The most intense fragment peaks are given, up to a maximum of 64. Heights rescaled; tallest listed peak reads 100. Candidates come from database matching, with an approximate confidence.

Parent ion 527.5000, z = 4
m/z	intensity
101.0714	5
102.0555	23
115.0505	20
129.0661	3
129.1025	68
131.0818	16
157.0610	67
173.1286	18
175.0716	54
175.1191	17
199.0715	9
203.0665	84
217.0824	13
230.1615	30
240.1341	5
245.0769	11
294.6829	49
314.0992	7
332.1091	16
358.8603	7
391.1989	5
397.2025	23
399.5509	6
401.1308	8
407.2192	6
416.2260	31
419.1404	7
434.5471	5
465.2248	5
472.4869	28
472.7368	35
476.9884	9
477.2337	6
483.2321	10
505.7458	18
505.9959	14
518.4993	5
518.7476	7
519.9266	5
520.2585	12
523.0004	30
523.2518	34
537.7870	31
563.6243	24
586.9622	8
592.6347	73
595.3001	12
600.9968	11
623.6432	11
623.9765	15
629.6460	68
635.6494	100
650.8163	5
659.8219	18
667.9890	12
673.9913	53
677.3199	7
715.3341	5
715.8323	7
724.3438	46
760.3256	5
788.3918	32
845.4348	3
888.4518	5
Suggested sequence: SDESIKEEDKDQDEKRR (probable, 90%)
Elemental formula: C83H139N27O37
Precursor error: -5.5 ppm
Matched intensity: 68%
Protein match: DNA (cytosine-5)-methyltransferase 1 (DNMT1, P26358)
Protein positions: 189-205
Protein's organism: Homo sapiens
Observed mass: 2105.971 Da
Order taken from the database: K10-D11, Q12-D13, K15-R16
Assigned peaks:
101.0714	5	imm. Q
102.0555	23	imm. E
115.0505	20	?
129.0661	3	?
129.1025	68	?
131.0818	16	?
157.0610	67	?
173.1286	18	?
175.0716	54	a2
175.1191	17	y1
199.0715	9	int ES-H2O
203.0665	84	b2
217.0824	13	int ES
230.1615	30	y3++
240.1341	5	?
245.0769	11	int DE
294.6829	49	y4++
314.0992	7	b3-H2O
332.1091	16	b3
358.8603	7	y8+++
391.1989	5	?
397.2025	23	y9+++
399.5509	6	?
401.1308	8	b4-H2O
407.2192	6	y6-H2O++
416.2260	31	y6++
419.1404	7	b4
434.5471	5	?
465.2248	5	y7-NH3++
472.4869	28	?
472.7368	35	?
476.9884	9	y15++++
477.2337	6	?
483.2321	10	y11+++
505.7458	18	y16++++
505.9959	14	y16++++ iso1
518.4993	5	?
518.7476	7	?
519.9266	5	?
520.2585	12	?
523.0004	30	precursor-H2O++++
523.2518	34	precursor-NH3++++
537.7870	31	y8++
563.6243	24	y13+++
586.9622	8	?
592.6347	73	y14+++
595.3001	12	y9++
600.9968	11	?
623.6432	11	?
623.9765	15	?
629.6460	68	?
635.6494	100	y15+++
650.8163	5	y10-H2O++
659.8219	18	y10++
667.9890	12	?
673.9913	53	y16+++
677.3199	7	?
715.3341	5	y11-H2O++
715.8323	7	y11-NH3++
724.3438	46	y11++
760.3256	5	b13++
788.3918	32	y12++
845.4348	3	?
888.4518	5	y14++

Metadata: In terms of species, the sample is from Homo sapiens. Recorded for this sample: strain: K562; material: cytoplasmic fraction; extract: total protein; method: nanoLC-MS/MS Q Exactive Plus, data-dependent. Peptides were generated by digestion with trypsin. Precursor fragmentation: HCD.